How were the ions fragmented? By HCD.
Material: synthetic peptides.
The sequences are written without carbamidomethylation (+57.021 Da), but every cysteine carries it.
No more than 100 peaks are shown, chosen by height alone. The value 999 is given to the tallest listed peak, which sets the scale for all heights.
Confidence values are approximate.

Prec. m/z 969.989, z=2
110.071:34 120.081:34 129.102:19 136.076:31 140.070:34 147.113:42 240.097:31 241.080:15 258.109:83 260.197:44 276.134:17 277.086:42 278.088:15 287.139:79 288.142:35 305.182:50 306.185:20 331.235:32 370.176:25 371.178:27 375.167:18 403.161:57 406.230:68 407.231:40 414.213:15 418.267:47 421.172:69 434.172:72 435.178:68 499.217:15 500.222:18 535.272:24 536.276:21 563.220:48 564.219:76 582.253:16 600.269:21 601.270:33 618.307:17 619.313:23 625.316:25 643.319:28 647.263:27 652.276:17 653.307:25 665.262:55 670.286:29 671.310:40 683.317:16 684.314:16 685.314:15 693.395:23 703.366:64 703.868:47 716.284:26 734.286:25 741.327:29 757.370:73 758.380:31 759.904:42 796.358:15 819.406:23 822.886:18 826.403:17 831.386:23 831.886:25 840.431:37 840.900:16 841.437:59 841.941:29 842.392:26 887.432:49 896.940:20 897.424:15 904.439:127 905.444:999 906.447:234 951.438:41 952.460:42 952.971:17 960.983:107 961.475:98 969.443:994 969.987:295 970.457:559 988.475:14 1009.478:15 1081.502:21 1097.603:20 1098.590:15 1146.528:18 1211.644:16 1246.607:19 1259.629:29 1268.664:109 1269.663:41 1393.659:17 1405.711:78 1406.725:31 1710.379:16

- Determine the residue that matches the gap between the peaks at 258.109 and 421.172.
  The difference is 163.063, which corresponds to tyrosine (Y), residue mass 163.063.

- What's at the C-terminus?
  Lysine (K)

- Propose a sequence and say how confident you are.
  EQYLHGNKEFFQSAIK, 0.99

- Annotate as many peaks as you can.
  147.113 [y1]; 260.197 [y2]; 331.235 [y3]; 418.267 [y4]; 693.395 [y6]; 1097.603 [y9]; 1211.644 [y10]; 1268.664 [y11]; 1405.711 [y12]; 703.366 [y12²⁺]; 759.904 [y13²⁺]; 841.437 [y14²⁺]; 258.109 [b2]; 421.172 [b3]; 671.310 [b5]; 1393.659 [b11]; 896.940 [b15²⁺]; 129.102 [y1-H2O]; 240.097 [b2-H2O]; 241.080 [b2-NH3]; 403.161 [b3-H2O]; 653.307 [b5-H2O]; 952.460 [b8-H2O]; 1081.502 [b9-H2O]; 796.358 [b13-NH3²⁺]; 831.386 [b14-H2O²⁺]; 643.319 [a5]; 960.983 [p-H2O²⁺]; 969.987 [p²⁺]; 414.213 [int. YLH]; 110.071 [imm(H)]; 120.081 [imm(F)]; 136.076 [imm(Y)]; 703.868 [y12²⁺ iso1]; 831.886 [b14-H2O²⁺ iso1]; 841.941 [y14²⁺ iso1]; 1269.663 [y11 iso1]; 1406.725 [y12 iso1]

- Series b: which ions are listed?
  b2, b3, b5, b11 and b15.

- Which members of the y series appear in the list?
  y1, y2, y3, y4, y6, y9, y10, y11, y12, y13 and y14.